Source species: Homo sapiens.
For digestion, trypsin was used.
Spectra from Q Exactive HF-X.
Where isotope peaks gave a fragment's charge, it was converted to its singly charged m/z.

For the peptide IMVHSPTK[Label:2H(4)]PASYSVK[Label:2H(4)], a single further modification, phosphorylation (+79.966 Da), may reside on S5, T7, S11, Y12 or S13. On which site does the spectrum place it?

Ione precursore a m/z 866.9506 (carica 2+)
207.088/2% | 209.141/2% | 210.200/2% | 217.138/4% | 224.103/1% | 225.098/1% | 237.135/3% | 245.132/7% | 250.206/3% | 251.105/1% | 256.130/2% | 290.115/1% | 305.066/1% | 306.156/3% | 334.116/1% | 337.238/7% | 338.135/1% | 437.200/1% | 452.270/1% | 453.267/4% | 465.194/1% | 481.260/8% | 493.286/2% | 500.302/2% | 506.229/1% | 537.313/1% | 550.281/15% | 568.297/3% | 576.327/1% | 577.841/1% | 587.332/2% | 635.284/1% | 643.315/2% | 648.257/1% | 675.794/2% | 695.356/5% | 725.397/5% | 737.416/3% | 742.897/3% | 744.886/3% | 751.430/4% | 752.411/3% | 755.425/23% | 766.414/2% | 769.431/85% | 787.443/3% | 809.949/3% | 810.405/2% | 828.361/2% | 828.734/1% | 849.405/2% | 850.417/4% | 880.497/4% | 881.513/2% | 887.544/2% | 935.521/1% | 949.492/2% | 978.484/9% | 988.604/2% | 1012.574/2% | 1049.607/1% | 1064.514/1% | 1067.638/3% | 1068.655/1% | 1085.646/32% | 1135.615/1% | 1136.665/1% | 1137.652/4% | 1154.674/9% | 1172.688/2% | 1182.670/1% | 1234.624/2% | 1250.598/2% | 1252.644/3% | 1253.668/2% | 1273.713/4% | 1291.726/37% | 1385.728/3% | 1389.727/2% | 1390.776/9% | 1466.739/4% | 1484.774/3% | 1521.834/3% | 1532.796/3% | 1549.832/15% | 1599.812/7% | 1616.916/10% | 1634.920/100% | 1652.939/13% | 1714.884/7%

The site that agrees with b5 at 648.257, y9 at 988.604 and y10 at 1085.646 is S5 and not T7. Ion(s) y7 at 755.425, b8 at 978.484 and y10 at 1085.646: match for S5, no match for S11. Fits S5, not Y12: y7 at 755.425, b8 at 978.484 and y10 at 1085.646. Assigned site S5: IMVHS[Phospho]PTK[Label:2H(4)]PASYSVK[Label:2H(4)].

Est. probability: 99%
Annotation: {"1291.726": "y12-H3PO4", "1085.646": "y10", "755.425": "y7", "550.281": "b5-H3PO4", "978.484": "b8", "1154.674": "y11-H3PO4", "481.260": "b4", "337.238": "y3", "245.132": "b2", "695.356": "y12++", "453.267": "a4", "217.138": "a2", "880.497": "b8-H3PO4", "1521.834": "y14-H3PO4", "744.886": "y13++", "250.206": "y2", "737.416": "y7-H2O", "1067.638": "y10-H2O", "742.897": "b14-H3PO4++", "1385.728": "b13-H3PO4", "1484.774": "b14-H3PO4", "1252.644": "y11", "587.332": "y5", "500.302": "y4", "1234.624": "y11-H2O", "988.604": "y9", "887.544": "y8", "810.405": "y14++", "256.130": "internal-PAS", "437.200": "internal-SYSV", "577.841": "y11-H3PO4++", "1135.615": "b11-H3PO4", "506.229": "internal-PASYS", "648.257": "b5", "338.135": "internal-SYS"}